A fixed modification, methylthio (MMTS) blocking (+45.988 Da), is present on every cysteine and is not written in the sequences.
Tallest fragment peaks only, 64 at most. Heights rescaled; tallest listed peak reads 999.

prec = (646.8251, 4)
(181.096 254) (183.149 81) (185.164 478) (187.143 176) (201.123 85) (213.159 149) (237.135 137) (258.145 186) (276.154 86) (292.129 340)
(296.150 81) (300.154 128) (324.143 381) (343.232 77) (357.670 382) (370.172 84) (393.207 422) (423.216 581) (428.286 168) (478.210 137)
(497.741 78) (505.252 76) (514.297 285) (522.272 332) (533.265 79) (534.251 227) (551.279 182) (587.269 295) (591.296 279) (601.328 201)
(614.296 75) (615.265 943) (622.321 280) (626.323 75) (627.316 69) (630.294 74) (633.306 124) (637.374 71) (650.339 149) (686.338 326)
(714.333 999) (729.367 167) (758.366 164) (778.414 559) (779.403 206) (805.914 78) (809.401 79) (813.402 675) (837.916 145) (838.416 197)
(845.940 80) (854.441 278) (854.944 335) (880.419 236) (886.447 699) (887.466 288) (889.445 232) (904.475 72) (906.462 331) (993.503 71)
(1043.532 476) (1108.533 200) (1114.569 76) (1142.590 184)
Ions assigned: 276.154 y2 +EK, 423.216 y3 +F, 551.279 y4 +Q, 622.321 y5 +A, 778.414 y7 +GV, 906.462 y8 +Q, 1043.532 y9 +H, 522.272 y9^2, 1142.590 y10 +V, 809.401 y14^2, 837.916 y15^2 +G, 886.447 y16^2 +P, 591.296 y16^3, 292.129 b2 +YQ, 478.210 b3 +W, 615.265 b4 +H, 714.333 b5 +V, 357.670 b5^2, 813.402 b6 +V, 258.145 y2-H2O, 533.265 y4-H2O, 534.251 y4-NH3, 889.445 y8-NH3, 805.914 y15-CH4SO^2, 854.441 y16-CH4SO^2, 587.269 a4, 686.338 a5, 185.164 internal LV-CO, 213.159 internal LV, 237.135 internal HV, 296.150 internal WH-CO, 324.143 internal WH, 370.172 internal PGSQ, 630.294 internal PGSQM(+15.99)L, 838.416 y15^2 isotope, 854.944 y16-CH4SO^2 isotope
Peptide: YQWHVVPGSQM(+15.99)LVHQGVAQFEK (99%)
Mods: oxidation on M11
Chemical formula: C118H174N32O32S
Calculated mass: 2583.2693 Da
Mass error: +0.8 ppm
Explained intensity: 73%
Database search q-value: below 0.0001
Source protein: Pentafunctional AROM polypeptide (ARO1, P08566)
Observed mass: 2583.271 Da

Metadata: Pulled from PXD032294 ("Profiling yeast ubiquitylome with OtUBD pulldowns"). Species: Saccharomyces cerevisiae. Sample details: material: whole cell lysate, affinity pulldown eluate; medium: YPD; time: mid-exponential phase. Digestion: trypsin. Spectra were acquired on Q Exactive.